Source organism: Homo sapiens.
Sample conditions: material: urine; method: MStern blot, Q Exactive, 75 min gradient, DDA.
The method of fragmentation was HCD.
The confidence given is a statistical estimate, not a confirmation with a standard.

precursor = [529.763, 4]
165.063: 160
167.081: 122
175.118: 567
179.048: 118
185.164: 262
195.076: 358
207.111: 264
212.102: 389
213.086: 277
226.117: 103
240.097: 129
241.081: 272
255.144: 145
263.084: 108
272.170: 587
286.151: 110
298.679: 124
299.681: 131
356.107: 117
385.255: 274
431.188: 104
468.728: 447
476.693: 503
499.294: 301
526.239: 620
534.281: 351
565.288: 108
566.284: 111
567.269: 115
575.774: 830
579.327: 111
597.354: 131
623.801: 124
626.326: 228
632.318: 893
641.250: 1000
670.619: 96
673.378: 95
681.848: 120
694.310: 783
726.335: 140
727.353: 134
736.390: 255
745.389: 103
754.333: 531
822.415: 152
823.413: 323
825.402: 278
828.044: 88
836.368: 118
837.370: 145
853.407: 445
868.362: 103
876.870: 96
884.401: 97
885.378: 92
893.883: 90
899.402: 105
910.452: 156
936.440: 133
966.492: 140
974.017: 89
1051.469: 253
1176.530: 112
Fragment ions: 175.12 [y1]; 213.09 [a2]; 241.08 [b2]; 286.15 [internal ER]; 356.11 [b3]; 468.73 [y7 2+]; 526.24 [y8 2+]; 534.28 [y4]; 575.77 [y9 2+]; 623.80 [y10-NH3 2+]; 632.32 [y10 2+]; 641.25 [b5]; 681.85 [y11 2+]; 694.31 [y5]; 726.34 [a6]; 754.33 [b6]; 825.40 [a7]; 836.37 [b7-NH3]; 853.41 [b7]; 936.44 [y7]; 966.49 [b8]; 1051.47 [y8]
Candidates:
- [-17.0265]-QEDERIVLVDNKC[+57.0215]KC[+57.0215]AR [0.99]
Modified residues: cyclisation to pyroglutamate on the N-terminus, carbamidomethylation on C13 and carbamidomethylation on C15 | Monoisotopic mass: 2115.0201 Da | Matched intensity: 54% | Protein match: Immunoglobulin J chain (JCHAIN, P01591) | Location: 23-39 | Protein's organism: Homo sapiens | Neutral mass: 2115.023 Da | Stretches of unproven order: Q1-E2, E4-R5, N11-K12, K14-A16